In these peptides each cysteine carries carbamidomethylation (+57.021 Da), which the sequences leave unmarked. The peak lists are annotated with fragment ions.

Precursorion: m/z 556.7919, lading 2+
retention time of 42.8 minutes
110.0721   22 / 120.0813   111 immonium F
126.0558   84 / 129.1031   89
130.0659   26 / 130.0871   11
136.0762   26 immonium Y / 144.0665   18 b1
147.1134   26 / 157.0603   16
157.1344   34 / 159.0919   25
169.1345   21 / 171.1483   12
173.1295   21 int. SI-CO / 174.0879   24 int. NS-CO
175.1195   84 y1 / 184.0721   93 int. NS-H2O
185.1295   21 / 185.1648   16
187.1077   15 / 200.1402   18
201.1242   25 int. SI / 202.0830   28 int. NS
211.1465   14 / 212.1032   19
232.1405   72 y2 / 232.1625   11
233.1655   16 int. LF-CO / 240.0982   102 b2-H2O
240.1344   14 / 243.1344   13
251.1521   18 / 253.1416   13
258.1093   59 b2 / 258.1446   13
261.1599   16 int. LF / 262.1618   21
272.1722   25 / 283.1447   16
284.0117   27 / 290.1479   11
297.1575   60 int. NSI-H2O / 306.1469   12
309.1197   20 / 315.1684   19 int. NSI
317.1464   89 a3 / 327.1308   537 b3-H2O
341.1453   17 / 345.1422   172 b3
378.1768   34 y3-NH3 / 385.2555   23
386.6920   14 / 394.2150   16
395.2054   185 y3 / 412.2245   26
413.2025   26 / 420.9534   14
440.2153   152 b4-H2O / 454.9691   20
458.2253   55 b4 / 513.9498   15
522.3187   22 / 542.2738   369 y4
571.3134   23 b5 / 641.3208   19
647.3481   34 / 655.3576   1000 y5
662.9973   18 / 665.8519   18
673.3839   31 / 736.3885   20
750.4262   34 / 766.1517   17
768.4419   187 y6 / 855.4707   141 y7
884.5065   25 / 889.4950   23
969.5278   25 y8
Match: [+42.0106]-TNSILFYGR
Confidence: very strong, 99%
Calculated monoisotopic mass: 1111.5662 Da | Precursor mass error: +2.7 ppm | Backbone bonds with an ion: 8 of 8 | Neutral mass: 1111.569 Da

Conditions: Material from Homo sapiens was analysed. The protease used was trypsin. The technique used to fragment the peptides was HCD.